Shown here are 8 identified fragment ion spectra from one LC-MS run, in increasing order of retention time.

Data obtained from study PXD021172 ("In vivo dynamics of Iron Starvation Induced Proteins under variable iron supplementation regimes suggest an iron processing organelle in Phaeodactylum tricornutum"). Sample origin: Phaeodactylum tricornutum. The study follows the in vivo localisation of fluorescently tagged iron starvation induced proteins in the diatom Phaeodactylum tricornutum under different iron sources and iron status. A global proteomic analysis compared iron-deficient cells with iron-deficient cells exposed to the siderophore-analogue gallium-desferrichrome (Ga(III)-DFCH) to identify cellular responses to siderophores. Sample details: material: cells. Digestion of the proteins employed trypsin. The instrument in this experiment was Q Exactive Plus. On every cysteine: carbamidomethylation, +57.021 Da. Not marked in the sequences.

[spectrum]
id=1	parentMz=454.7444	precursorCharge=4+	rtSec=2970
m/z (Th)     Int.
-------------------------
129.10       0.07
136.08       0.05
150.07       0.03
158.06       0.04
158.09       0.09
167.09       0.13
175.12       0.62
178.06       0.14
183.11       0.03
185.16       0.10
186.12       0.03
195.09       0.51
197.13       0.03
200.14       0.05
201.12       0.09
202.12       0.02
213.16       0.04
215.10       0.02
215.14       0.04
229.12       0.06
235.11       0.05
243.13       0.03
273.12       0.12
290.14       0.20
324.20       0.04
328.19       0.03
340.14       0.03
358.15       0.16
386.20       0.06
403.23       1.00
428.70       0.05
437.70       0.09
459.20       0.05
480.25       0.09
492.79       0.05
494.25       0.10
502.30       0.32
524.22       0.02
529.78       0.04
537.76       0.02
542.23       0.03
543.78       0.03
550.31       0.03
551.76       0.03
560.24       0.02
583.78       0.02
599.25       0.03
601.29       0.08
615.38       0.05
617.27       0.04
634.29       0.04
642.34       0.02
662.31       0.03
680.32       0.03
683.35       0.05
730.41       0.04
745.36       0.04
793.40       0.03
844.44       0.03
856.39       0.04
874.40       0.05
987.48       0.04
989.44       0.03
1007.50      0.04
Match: GHYTTGKEIVDLVLDR
Confidence in the match: 99%
Peak identities: imm Y (136.08), y_1-NH3 (158.09), a_2 (167.09), y_1 (175.12), IV-CO internal (185.16), GK internal (186.12), b_2 (195.09), DL-CO internal (201.12), y_3++ (202.12), IV internal (213.16), VD internal (215.10), EI-CO internal (215.14), DL internal (229.12), EI internal (243.13), y_2-NH3 (273.12), y_2 (290.14), IVD internal (328.19), b_3-H2O (340.14), b_3 (358.15), y_3-NH3 (386.20), y_3 (403.23), b_8-H2O++ (428.70), b_8++ (437.70), b_4 (459.20), b_9++ (494.25), y_4 (502.30), b_5-H2O (542.23), b_10++ (543.78), b_5 (560.24), b_6-H2O (599.25), b_11++ (601.29), y_5 (615.38), b_6 (617.27), y_6 (730.41), b_7 (745.36), b_8-H2O (856.39), b_8 (874.40), b_9 (987.48)

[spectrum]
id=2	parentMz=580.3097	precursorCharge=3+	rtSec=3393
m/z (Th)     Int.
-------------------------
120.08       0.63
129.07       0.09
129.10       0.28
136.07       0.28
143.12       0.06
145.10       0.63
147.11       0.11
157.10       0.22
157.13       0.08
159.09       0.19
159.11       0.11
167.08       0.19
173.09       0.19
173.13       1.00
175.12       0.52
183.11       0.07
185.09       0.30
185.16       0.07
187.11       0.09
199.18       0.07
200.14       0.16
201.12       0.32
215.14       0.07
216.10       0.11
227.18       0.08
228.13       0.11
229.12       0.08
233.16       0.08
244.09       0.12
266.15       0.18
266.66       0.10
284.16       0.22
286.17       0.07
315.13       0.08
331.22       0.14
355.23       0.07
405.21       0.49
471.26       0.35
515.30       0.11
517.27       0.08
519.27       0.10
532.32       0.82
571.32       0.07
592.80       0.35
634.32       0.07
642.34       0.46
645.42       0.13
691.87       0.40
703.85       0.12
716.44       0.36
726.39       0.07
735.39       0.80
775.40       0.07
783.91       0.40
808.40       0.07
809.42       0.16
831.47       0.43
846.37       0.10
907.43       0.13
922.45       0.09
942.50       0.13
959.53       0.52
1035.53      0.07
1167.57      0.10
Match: TAPSVVFIDTFTERR
Confidence in the match: 99%
Peak identities: imm F (120.08), a_2 (145.10), b_2 (173.09), y_1 (175.12), PSV-H2O internal (266.15), PSV internal (284.16), SVV internal (286.17), y_2 (331.22), y_6++ (405.21), y_8++ (519.27), y_9++ (592.80), y_10++ (642.34), y_11++ (691.87), y_12-H2O++ (726.39), y_12++ (735.39), y_13-NH3++ (775.40), y_13++ (783.91), y_6 (809.42), y_7-NH3 (907.43), y_9-NH3 (1167.57)
Likely interfering peptide: TVQDALPLFR/2 at m/z 580.33, with b_2 (201.12), y_4 (532.32), y_6 (716.44), y_7 (831.47), y_8 (959.53)

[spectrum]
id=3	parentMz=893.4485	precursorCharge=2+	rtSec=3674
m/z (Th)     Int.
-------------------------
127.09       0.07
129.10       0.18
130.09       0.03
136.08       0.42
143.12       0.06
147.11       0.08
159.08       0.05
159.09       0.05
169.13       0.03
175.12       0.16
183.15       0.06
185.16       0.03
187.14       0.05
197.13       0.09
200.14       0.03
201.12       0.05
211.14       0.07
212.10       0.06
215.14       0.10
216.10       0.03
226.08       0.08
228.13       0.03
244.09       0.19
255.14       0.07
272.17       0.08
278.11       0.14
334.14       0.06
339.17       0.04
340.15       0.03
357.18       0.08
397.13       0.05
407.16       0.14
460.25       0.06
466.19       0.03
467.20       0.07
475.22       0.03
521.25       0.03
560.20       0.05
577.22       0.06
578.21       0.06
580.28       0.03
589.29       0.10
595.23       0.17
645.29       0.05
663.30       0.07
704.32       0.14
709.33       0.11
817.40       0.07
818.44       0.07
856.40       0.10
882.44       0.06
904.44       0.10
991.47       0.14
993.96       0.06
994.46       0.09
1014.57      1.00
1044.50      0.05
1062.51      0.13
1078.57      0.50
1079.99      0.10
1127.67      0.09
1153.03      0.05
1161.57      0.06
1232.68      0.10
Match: STYNEIPVFTIAQM(ox)R
Confidence in the match: 90%
Peak identities: imm Y (136.08), y_1 (175.12), b_3-H2O (334.14), NEI-H2O internal (339.17), NEI internal (357.18), YNE internal (407.16), b_4 (466.19), y_4 (521.25), b_5-H2O (577.22), b_5-NH3 (578.21), b_5 (595.23), y_7 (882.44), b_8 (904.44), y_9-CH4SO (1014.57), y_9 (1078.57)

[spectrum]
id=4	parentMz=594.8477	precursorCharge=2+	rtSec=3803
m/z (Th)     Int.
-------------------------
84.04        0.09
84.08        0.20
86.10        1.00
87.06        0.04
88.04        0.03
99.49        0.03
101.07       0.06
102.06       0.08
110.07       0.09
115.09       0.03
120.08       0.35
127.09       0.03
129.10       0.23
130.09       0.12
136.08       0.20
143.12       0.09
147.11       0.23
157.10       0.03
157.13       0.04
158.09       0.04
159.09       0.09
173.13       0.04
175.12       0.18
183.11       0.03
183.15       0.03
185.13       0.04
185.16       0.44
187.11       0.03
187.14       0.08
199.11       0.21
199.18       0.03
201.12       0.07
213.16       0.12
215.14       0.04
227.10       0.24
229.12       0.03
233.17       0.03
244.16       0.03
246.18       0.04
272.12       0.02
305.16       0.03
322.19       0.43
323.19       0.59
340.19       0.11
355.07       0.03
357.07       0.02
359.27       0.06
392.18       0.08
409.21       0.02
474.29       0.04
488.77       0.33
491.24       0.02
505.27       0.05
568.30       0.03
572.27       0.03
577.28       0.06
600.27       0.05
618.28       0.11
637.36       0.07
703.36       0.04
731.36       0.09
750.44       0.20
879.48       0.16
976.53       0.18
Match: VLPELYDLVK
Confidence in the match: 99%
Peak identities: imm E-H2O (84.04), imm K-NH3 (84.08), imm L/I (86.10), imm D (88.04), imm E (102.06), y_1-H2O (129.10), y_1-NH3 (130.09), imm Y (136.08), y_1 (147.11), a_2 (185.16), PE-CO internal (199.11), DL-CO internal (201.12), b_2 (213.16), PE internal (227.10), DL internal (229.12), y_2 (246.18), LPE internal (340.19), y_3 (359.27), LYD internal (392.18), y_4 (474.29), y_8++ (488.77), LYDL internal (505.27), PELYD internal (618.28), y_5 (637.36), PELYDL internal (731.36), y_6 (750.44), y_7 (879.48), y_8 (976.53)

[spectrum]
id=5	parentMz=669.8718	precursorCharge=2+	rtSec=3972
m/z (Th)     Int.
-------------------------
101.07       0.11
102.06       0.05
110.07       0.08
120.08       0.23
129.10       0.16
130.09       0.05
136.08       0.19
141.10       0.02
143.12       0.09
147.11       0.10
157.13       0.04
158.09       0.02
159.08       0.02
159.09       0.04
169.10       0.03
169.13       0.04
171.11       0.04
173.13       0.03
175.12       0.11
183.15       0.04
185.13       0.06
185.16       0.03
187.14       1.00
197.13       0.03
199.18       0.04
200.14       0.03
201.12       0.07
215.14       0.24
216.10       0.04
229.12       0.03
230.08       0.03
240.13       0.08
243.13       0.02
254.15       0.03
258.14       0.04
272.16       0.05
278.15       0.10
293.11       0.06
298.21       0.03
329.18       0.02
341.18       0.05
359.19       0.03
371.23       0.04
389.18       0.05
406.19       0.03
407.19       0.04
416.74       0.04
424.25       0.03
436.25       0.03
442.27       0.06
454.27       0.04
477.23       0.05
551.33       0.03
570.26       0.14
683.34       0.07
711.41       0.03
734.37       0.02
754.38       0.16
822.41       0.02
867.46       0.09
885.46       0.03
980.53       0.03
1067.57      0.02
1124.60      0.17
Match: TLGSLIAIYEMK
Confidence in the match: 99%
Peak identities: imm E (102.06), y_1-H2O (129.10), y_1-NH3 (130.09), imm Y (136.08), LG-CO internal (143.12), y_1 (147.11), IA-CO internal (157.13), LG internal (171.11), SL-CO internal (173.13), IA internal (185.13), a_2 (187.14), b_2-H2O (197.13), SL internal (201.12), b_2 (215.14), LGS-H2O internal (240.13), b_3-H2O (254.15), LGS internal (258.14), b_3 (272.16), y_2 (278.15), YE internal (293.11), LIA internal (298.21), b_4-H2O (341.18), b_4 (359.19), LGSL internal (371.23), y_3-H2O (389.18), IYE internal (406.19), y_3 (407.19), b_5-H2O (454.27), AIYE internal (477.23), y_4 (570.26), y_5 (683.34), y_6 (754.38), y_7 (867.46), y_9 (1067.57), y_10 (1124.60)

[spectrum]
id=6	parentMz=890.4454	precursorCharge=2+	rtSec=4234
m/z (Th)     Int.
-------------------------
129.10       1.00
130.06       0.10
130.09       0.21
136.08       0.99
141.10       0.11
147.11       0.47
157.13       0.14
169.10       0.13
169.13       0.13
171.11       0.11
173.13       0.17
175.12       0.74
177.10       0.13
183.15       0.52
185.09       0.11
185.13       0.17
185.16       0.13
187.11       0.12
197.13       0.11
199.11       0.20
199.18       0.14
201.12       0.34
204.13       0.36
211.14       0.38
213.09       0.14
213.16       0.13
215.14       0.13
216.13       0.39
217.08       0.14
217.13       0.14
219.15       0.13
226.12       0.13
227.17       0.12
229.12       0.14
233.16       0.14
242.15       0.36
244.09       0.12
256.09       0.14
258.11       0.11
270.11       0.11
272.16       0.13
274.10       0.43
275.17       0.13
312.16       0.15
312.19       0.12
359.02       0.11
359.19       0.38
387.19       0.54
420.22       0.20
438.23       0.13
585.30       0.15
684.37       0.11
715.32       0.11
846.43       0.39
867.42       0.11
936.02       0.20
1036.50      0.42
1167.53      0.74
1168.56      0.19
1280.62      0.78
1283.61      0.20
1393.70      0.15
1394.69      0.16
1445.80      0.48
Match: ASDIIIMDDNFASIVR
Confidence in the match: 90%
Peak identities: y_1 (175.12), b_3-H2O (256.09), ASI internal (272.16), b_3 (274.10), a_4 (359.19), b_4 (387.19), y_9 (1036.50), y_10 (1167.53), y_11 (1280.62), y_12 (1393.70)

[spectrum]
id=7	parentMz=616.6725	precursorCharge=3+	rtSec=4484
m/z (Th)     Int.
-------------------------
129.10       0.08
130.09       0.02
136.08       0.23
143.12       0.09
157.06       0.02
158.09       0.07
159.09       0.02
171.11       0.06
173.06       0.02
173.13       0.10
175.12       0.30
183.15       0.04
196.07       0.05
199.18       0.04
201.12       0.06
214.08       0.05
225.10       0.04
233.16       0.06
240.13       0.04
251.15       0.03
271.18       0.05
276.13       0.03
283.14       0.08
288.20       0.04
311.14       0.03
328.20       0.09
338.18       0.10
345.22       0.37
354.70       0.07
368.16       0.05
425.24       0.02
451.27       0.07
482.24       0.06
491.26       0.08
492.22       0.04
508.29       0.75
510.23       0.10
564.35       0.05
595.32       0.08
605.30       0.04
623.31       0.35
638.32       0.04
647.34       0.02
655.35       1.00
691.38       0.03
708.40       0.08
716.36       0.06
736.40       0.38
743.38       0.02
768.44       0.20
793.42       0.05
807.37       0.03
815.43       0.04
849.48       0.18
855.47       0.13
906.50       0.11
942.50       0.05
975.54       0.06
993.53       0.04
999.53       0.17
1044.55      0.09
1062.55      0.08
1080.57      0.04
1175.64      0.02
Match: GDISHLLLGSSLFYGIR
Confidence in the match: 99%
Peak identities: imm Y (136.08), LG-CO internal (143.12), y_1-NH3 (158.09), LG internal (171.11), b_2 (173.06), IS-CO internal (173.13), y_1 (175.12), IS internal (201.12), SH internal (225.10), HL internal (251.15), y_2-NH3 (271.18), FY-CO internal (283.14), y_2 (288.20), FY internal (311.14), y_3-NH3 (328.20), ISH internal (338.18), y_3 (345.22), FYG internal (368.16), b_8++ (425.24), ISHL internal (451.27), a_5 (482.24), y_4-NH3 (491.26), b_5-H2O (492.22), y_4 (508.29), b_5 (510.23), a_6 (595.32), b_6-H2O (605.30), b_6 (623.31), y_5-NH3 (638.32), y_5 (655.35), a_7 (708.40), b_7 (736.40), y_6 (768.44), b_8 (849.48), y_7 (855.47), b_9 (906.50), y_8 (942.50), b_10 (993.53), y_9 (999.53), b_11-H2O (1062.55), b_11 (1080.57), b_12-H2O (1175.64)

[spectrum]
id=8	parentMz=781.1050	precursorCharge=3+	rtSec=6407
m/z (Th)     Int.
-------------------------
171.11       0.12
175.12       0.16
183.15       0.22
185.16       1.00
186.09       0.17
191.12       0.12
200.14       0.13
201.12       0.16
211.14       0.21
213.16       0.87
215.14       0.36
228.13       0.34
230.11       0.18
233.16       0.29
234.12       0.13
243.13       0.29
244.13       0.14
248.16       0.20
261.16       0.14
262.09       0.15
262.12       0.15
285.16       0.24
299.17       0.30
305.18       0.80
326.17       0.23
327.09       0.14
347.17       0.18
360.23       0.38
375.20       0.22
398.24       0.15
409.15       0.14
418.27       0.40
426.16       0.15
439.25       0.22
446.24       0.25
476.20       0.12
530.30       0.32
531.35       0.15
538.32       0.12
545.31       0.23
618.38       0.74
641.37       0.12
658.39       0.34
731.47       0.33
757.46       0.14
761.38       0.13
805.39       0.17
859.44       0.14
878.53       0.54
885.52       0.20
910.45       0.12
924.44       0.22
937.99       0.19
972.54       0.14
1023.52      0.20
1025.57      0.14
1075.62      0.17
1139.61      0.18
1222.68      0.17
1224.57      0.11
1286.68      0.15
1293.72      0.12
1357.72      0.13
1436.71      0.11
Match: LVFINAVQVAFNM(ox)FLSLIGTK
Confidence in the match: 99%
Peak identities: AV internal (171.11), a_2 (185.16), NA internal (186.09), IN-CO internal (200.14), y_4-NH3++ (201.12), b_2 (213.16), IN internal (228.13), FI-CO internal (233.16), FN-CO internal (234.12), y_2 (248.16), FI internal (261.16), NM(ox) internal (262.09), FN internal (262.12), NAV internal (285.16), INA internal (299.17), y_3 (305.18), b_3 (360.23), FIN internal (375.20), INAV internal (398.24), FNM(ox) internal (409.15), y_4 (418.27), FINA internal (446.24), y_5 (531.35), y_6 (618.38), b_6-NH3 (641.37), b_6 (658.39), y_7 (731.47), b_7 (757.46), y_8 (878.53), b_8 (885.52), y_9 (1025.57), y_10-CH4SO (1075.62), y_10 (1139.61), y_11-CH4SO (1222.68), y_11 (1286.68), y_12-CH4SO (1293.72), y_12 (1357.72)